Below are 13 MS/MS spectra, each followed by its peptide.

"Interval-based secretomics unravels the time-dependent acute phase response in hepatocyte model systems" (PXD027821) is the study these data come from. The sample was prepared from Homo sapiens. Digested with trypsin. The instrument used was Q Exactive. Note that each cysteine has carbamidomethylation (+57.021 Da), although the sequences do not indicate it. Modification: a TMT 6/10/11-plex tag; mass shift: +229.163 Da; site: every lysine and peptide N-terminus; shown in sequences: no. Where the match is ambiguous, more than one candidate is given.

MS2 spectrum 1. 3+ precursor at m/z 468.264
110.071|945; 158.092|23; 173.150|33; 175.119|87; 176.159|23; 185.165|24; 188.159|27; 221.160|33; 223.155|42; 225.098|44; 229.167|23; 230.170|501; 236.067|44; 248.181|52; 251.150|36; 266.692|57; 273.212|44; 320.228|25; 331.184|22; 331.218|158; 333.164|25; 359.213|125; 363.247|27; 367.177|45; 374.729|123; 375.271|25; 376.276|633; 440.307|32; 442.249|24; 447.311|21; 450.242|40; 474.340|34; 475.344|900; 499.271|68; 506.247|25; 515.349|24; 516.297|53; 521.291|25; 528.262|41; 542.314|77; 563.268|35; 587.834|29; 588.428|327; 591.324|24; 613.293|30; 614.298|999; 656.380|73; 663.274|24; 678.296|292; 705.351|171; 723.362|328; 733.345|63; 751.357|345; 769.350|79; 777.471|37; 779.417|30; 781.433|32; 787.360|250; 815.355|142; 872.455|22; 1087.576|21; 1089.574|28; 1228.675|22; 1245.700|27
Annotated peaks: 376.276 = y1 +K, 475.344 = y2 +V, 588.428 = y3 +L, 363.247 = y4 2+ +H, 359.213 = b1 +E, 506.247 = b2 +M[Oxidation], 563.268 = b3 +G, 678.296 = b4 +D, 815.355 = b5 +H, 442.249 = b2-CH4SO, 499.271 = b3-CH4SO, 614.298 = b4-CH4SO, 751.357 = b5-CH4SO, 331.218 = a1, 787.360 = a5, 223.155 = internal-HL-CO, 251.150 = internal-HL, 110.071 = imm(H), 230.170 = tag ion
Top candidate: EM[Oxidation]GDHLVK [99%]
Theoretical neutral mass: 1401.7692 Da
Order taken from the database: none

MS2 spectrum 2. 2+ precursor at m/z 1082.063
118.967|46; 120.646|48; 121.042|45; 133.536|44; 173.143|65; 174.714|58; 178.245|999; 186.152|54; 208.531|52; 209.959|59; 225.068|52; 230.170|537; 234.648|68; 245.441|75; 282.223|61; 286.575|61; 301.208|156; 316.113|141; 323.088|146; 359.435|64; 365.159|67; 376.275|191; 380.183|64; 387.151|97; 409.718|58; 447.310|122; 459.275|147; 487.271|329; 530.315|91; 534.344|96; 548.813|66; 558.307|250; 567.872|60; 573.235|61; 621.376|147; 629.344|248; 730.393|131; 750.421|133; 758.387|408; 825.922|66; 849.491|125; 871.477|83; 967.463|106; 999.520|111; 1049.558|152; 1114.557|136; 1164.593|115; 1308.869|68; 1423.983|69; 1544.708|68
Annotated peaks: 376.275 = y1 +K, 447.310 = y2 +A, 534.344 = y3 +S, 621.376 = y4 +S, 750.421 = y5 +E, 849.491 = y6 +V, 1049.558 = y8 +AE, 1164.593 = y9 +D, 301.208 = b1 +A, 487.271 = b3 +GE, 558.307 = b4 +A, 629.344 = b5 +A, 758.387 = b6 +E, 871.477 = b7 +L, 1114.557 = b9 +QD, 459.275 = a3, 530.315 = a4, 730.393 = a6, 316.113 = internal-DAE, 230.170 = tag ion
Top candidate: AGEAAELQDAEVESSAK [99%]
Theoretical neutral mass: 2162.1109 Da
Order taken from the database: G2-E3, A10-E11

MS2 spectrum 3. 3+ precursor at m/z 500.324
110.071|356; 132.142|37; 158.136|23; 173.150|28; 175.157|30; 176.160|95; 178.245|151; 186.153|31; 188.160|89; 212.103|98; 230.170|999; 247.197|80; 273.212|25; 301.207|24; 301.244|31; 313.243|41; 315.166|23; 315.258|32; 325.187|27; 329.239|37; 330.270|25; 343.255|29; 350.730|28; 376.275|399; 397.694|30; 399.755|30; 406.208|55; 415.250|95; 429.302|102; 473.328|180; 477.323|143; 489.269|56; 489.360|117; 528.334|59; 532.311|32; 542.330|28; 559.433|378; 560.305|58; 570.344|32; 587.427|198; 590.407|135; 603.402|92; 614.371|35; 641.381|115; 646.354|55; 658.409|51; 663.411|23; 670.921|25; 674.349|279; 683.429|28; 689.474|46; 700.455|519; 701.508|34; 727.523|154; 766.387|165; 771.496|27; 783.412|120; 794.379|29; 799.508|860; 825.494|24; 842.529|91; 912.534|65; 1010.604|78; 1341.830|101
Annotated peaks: 376.275 = y1 +K, 489.360 = y2 +I, 603.402 = y3 +N, 700.455 = y4 +P, 350.730 = y4 2+, 912.534 = y6 +PD, 587.427 = b1 +K, 799.508 = b3 +PD, 1010.604 = b5 +PN, 683.429 = y4-NH3, 559.433 = a1, 325.187 = internal-PNI, 230.170 = tag ion
Top candidate: KPDPNIK [98%]
Theoretical neutral mass: 1497.9487 Da
Order taken from the database: P2-D3

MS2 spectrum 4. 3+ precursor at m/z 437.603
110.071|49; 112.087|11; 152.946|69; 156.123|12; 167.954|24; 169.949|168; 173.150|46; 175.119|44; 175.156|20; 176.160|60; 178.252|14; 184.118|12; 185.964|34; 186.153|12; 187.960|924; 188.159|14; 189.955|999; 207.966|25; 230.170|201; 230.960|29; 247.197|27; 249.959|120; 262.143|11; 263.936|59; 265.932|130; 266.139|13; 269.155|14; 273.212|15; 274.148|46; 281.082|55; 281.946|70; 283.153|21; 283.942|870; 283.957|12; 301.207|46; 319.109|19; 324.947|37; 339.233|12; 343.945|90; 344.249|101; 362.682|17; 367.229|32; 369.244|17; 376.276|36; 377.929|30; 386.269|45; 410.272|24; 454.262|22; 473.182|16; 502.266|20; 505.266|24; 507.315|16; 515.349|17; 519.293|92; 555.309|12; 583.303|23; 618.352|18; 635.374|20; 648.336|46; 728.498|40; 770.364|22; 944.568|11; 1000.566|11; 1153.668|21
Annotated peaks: 175.119 = y1 +R, 728.498 = y4 +PVK, 944.568 = y6 +SE, 367.229 = b1 +H, 184.118 = b1 2+, 454.262 = b2 +S, 583.303 = b3 +E, 515.349 = y2-NH3, 283.153 = b3-H2O 2+, 339.233 = a1, 555.309 = a3, 110.071 = imm(H), 112.087 = imm(R-NH3), 230.170 = tag ion
Top candidate: HSEPVKR [85%]
Theoretical neutral mass: 1309.7872 Da
Order taken from the database: P4-K6

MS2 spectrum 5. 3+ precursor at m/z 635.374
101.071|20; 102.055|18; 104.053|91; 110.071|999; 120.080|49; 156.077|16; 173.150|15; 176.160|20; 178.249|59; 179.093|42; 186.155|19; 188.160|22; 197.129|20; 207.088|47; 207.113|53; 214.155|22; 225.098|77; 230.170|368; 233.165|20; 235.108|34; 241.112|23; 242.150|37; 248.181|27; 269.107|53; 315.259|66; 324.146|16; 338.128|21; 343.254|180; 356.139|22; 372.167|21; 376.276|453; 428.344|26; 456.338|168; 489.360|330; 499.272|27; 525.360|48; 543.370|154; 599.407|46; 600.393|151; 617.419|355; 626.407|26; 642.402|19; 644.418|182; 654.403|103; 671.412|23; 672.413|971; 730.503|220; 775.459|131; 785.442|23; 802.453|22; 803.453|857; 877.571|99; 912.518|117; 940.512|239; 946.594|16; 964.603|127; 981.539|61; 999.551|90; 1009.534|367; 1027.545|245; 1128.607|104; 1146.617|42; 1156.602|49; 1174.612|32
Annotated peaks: 376.276 = y1 +K, 489.360 = y2 +I, 617.419 = y3 +Q, 730.503 = y4 +I, 877.571 = y5 +F, 964.603 = y6 +S, 343.254 = b1 +L, 456.338 = b2 +I, 543.370 = b3 +S, 672.413 = b4 +E, 803.453 = b5 +M, 940.512 = b6 +H, 1027.545 = b7 +S, 1174.612 = b8 +F, 599.407 = y3-H2O, 600.393 = y3-NH3, 946.594 = y6-H2O, 525.360 = b3-H2O, 654.403 = b4-H2O, 785.442 = b5-H2O, 1009.534 = b7-H2O, 1156.602 = b8-H2O, 315.259 = a1, 428.344 = a2, 644.418 = a4, 775.459 = a5, 912.518 = a6, 999.551 = a7, 1146.617 = a8, 207.088 = internal-HS-H2O, 207.113 = internal-SF-CO, 214.155 = internal-IQ-CO, 225.098 = internal-HS, 235.108 = internal-SF, 241.112 = internal-MH-CO, 242.150 = internal-IQ, 269.107 = internal-MH, 338.128 = internal-MHS-H2O, 356.139 = internal-MHS, 372.167 = internal-HSF, 101.071 = imm(Q), 102.055 = imm(E), 104.053 = imm(M), 110.071 = imm(H), 120.080 = imm(F), 230.170 = tag ion
Top candidate: LISEMHSFIQIK [99%]
Theoretical neutral mass: 1903.1007 Da
Order taken from the database: none

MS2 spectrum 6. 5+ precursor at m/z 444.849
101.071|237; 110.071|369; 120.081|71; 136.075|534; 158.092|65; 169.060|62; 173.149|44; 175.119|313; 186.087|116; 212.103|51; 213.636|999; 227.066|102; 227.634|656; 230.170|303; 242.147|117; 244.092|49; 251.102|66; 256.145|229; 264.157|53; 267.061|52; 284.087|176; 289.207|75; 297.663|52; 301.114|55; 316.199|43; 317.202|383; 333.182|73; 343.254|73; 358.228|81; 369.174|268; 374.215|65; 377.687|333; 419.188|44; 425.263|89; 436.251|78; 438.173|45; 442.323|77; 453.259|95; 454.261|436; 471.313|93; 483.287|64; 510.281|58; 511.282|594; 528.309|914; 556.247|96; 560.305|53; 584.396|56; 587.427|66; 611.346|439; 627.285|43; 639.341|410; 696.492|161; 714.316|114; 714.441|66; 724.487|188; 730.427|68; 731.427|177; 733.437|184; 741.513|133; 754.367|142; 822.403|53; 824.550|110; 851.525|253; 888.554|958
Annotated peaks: 175.119 = y1 +R, 419.188 = y3 +ED, 556.247 = y4 +H, 186.087 = y4 3+, 627.285 = y5 +A, 714.316 = y6 +S, 587.427 = b1 +K, 724.487 = b2 +H, 158.092 = y1-NH3, 696.492 = a2, 824.550 = a3, 101.071 = imm(Q), 110.071 = imm(H), 230.170 = tag ion
Top candidate: KHQLLEADISAHEDR [90%]
Theoretical neutral mass: 2219.2064 Da
Order taken from the database: Q3-I9, E13-D14

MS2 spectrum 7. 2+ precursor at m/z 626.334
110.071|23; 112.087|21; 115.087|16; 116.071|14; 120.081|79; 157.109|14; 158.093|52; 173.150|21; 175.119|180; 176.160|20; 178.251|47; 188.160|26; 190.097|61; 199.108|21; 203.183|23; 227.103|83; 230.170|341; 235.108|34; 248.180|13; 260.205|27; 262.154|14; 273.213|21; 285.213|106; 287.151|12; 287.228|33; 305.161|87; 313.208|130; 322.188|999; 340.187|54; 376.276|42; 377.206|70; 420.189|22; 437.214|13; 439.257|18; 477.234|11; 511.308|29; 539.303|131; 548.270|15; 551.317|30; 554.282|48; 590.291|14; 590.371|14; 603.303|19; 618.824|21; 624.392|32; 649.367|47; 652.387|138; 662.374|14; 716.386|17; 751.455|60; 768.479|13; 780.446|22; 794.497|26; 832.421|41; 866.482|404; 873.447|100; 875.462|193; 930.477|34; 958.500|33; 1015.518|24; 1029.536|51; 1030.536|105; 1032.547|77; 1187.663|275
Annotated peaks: 175.119 = y1 +R, 322.188 = y2 +F, 437.214 = y3 +D, 649.367 = y5 +LV, 875.462 = y7 +PE, 377.206 = b1 +M[Oxidation], 603.303 = b3 +PE, 716.386 = b4 +L, 930.477 = b6 +VD, 157.109 = y1-H2O, 158.093 = y1-NH3, 305.161 = y2-NH3, 420.189 = y3-NH3, 539.303 = b3-CH4SO, 652.387 = b4-CH4SO, 751.455 = b5-CH4SO, 866.482 = b6-CH4SO, 340.187 = internal-PEL, 439.257 = internal-PELV, 554.282 = internal-PELVD, 112.087 = imm(R-NH3), 120.081 = imm(F), 230.170 = tag ion
Top candidate: M[Oxidation]PELVDFR [99%]
Theoretical neutral mass: 1250.6532 Da
Order taken from the database: P2-E3

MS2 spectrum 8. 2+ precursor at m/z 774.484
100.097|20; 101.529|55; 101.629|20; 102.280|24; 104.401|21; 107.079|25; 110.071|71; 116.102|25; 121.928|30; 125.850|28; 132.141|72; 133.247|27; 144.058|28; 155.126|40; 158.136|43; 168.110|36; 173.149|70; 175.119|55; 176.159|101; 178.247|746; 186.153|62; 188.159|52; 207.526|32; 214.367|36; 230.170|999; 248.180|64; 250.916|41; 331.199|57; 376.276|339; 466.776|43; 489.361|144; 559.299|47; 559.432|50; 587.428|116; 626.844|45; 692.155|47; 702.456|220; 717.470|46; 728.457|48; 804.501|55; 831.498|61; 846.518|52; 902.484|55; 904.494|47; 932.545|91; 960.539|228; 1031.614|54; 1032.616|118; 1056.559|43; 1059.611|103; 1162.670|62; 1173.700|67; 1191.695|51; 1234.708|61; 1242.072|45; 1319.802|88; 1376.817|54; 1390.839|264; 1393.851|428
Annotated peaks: 376.276 = y1 +K, 489.361 = y2 +L, 717.470 = y4 +EV, 846.518 = y5 +E, 587.428 = b1 +K, 702.456 = b2 +D, 831.498 = b3 +E, 960.539 = b4 +E, 1059.611 = b5 +V, 559.432 = a1, 932.545 = a4, 1031.614 = a5, 230.170 = tag ion
Top candidate: KDEEVLK [99%]
Theoretical neutral mass: 1546.9539 Da
Order taken from the database: none

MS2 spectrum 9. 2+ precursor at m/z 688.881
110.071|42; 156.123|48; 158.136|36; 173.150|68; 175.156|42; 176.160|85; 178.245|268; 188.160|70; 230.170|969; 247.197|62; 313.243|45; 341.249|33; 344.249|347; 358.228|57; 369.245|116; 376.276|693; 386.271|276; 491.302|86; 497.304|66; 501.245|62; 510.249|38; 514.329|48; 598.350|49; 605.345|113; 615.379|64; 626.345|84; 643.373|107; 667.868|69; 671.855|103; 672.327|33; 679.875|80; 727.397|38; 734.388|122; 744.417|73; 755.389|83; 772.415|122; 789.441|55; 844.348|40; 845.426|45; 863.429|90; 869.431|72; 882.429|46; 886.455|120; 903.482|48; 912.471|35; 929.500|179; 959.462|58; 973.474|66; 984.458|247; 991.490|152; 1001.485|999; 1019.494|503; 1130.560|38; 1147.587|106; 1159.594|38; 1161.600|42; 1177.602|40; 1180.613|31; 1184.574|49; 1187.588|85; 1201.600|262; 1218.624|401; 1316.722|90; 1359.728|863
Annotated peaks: 376.276 = y1 +K, 491.302 = y2 +D, 605.345 = y3 +N, 734.388 = y4 +E, 863.429 = y5 +E, 991.490 = y6 +Q, 386.271 = b1 +R, 514.329 = b2 +Q, 643.373 = b3 +E, 772.415 = b4 +E, 886.455 = b5 +N, 1001.485 = b6 +D, 501.245 = b6 2+, 845.426 = y5-H2O, 973.474 = y6-H2O, 497.304 = b2-NH3, 626.345 = b3-NH3, 755.389 = b4-NH3, 869.431 = b5-NH3, 984.458 = b6-NH3, 615.379 = a3, 744.417 = a4, 679.875 = prec-H2O 2+, 230.170 = tag ion
Top candidate: RQEENDK [99%]
Theoretical neutral mass: 1375.7461 Da
Order taken from the database: none

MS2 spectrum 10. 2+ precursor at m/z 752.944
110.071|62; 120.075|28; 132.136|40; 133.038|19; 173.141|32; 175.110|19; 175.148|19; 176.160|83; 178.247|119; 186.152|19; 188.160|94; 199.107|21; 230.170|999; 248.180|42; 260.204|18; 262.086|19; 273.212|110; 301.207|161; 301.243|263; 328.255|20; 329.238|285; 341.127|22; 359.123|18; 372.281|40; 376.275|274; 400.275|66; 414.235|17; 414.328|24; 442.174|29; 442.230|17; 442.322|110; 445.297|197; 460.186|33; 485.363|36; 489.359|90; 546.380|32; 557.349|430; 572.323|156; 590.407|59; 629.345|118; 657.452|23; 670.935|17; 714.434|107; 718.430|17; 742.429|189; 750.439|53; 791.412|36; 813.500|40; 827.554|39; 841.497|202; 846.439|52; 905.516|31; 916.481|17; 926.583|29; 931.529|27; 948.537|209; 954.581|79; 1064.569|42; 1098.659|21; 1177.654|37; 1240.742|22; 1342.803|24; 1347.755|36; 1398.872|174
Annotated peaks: 376.275 = y1 +K, 489.359 = y2 +I, 590.407 = y3 +T, 750.439 = y4 +C, 948.537 = y6 +PT, 329.238 = b1 +V, 442.322 = b2 +L, 557.349 = b3 +D, 301.243 = a1, 414.328 = a2, 460.186 = internal-PTCT, 230.170 = tag ion
Top candidate: VLDPTCTIK [99%]
Theoretical neutral mass: 1503.8736 Da
Order taken from the database: P4-T5

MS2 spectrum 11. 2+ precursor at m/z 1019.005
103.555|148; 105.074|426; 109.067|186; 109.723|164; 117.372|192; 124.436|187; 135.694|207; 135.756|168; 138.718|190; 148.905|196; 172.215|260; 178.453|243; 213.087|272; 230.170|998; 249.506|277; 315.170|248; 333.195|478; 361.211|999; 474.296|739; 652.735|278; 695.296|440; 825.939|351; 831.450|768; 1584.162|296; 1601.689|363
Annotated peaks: 695.296 = y5, 361.211 = b1 +M, 474.296 = b2 +I, 831.450 = b5 +IED, 230.170 = tag ion
Top candidate: MIIEDVLSPDTCVCR [90%]
Theoretical neutral mass: 2035.9944 Da
Order taken from the database: I3-D5, V6-D10, T11-R15

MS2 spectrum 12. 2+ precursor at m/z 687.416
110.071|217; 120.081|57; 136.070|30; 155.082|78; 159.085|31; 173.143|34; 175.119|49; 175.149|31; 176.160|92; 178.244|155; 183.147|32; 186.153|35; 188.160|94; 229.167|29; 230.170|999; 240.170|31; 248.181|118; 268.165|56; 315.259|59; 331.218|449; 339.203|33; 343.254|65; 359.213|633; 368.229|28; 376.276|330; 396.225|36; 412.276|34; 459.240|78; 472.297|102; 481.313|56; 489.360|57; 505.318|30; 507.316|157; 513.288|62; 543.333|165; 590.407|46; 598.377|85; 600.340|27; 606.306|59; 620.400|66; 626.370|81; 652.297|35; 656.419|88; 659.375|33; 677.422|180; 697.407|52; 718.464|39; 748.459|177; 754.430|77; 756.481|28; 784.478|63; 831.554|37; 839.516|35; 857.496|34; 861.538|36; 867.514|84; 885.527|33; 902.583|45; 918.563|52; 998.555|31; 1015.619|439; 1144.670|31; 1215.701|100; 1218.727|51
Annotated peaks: 376.276 = y1 +K, 507.316 = y2 +M, 620.400 = y3 +L, 677.422 = y4 +G, 748.459 = y5 +A, 861.538 = y6 +I, 918.563 = y7 +G, 1015.619 = y8 +P, 359.213 = b1 +E, 513.288 = b3 +PG, 626.370 = b4 +I, 697.407 = b5 +A, 754.430 = b6 +G, 867.514 = b7 +L, 998.555 = b8 +M, 331.218 = a1, 598.377 = a4, 839.516 = a7, 155.082 = internal-PG, 268.165 = internal-PGI, 339.203 = internal-PGIA, 396.225 = internal-PGIAG, 230.170 = tag ion
Top candidate: EPGIAGLMK [99%]
Theoretical neutral mass: 1372.8154 Da
Order taken from the database: none

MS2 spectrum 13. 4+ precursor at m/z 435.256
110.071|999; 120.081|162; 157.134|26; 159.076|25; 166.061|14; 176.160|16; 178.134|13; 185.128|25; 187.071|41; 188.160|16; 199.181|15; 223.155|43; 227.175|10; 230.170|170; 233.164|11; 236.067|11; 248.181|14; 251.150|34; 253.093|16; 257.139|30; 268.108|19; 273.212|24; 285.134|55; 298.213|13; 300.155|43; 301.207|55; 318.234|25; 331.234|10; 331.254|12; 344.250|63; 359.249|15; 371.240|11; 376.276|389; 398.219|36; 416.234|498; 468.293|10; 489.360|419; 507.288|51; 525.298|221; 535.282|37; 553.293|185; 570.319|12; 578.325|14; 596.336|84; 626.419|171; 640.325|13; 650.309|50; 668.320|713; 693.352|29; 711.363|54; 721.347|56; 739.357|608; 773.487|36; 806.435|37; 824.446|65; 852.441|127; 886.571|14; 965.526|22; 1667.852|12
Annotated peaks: 376.276 = y1 +K, 489.360 = y2 +L, 626.419 = y3 +H, 773.487 = y4 +F, 886.571 = y5 +L, 301.207 = b1 +A, 416.234 = b2 +D, 553.293 = b3 +H, 668.320 = b4 +D, 739.357 = b5 +A, 852.441 = b6 +L, 965.526 = b7 +L, 359.249 = y1-NH3, 535.282 = b3-H2O, 650.309 = b4-H2O, 721.347 = b5-H2O, 273.212 = a1, 525.298 = a3, 640.325 = a4, 711.363 = a5, 824.446 = a6, 157.134 = internal-AL-CO, 159.076 = internal-DA-CO, 185.128 = internal-AL, 187.071 = internal-DA, 199.181 = internal-LL-CO, 223.155 = internal-HL-CO, 227.175 = internal-LL, 251.150 = internal-HL, 253.093 = internal-DH, 257.139 = internal-FH-CO, 285.134 = internal-FH, 298.213 = internal-ALL, 300.155 = internal-DAL, 398.219 = internal-LFH, 110.071 = imm(H), 120.081 = imm(F), 230.170 = tag ion
Top candidate: ADHDALLFHLK [99%]
Theoretical neutral mass: 1736.9979 Da
Order taken from the database: none